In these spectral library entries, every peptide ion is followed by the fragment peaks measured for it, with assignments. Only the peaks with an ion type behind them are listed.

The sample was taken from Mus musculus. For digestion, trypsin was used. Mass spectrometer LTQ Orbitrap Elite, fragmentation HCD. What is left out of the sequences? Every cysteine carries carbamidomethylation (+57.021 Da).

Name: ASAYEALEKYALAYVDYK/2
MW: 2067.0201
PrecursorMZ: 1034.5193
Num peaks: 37
129.102 564 y1-H2O
130.086 133 y1-NH3
136.076 626 Imm-Y
147.113 371 y1
159.078 96 b2
201.086 101 int EA
207.113 161 int AY-CO
212.103 371 b3-H2O
235.109 138 int AY
293.112 104 int YE
310.176 999 y2
425.204 483 y3
435.189 99 int AYEA
504.210 203 b5-H2O
522.217 141 b5
524.272 220 y4
575.243 117 b6-H2O
593.260 190 b6
687.336 246 y5
688.330 182 b7-H2O
706.342 175 b7
758.379 147 y6
835.386 179 b8
871.455 186 y7
942.492 230 y8
955.482 129 y16++
1025.518 135 prec-H2O++
1026.017 254 prec-NH3++
1105.555 307 y9
1126.552 207 b10
1233.651 290 y10
1362.687 369 y11
1364.675 106 b13-NH3
1381.710 165 b13
1475.774 198 y12
1546.811 159 y13
1547.820 202 y13 iso1
Match probability: 99%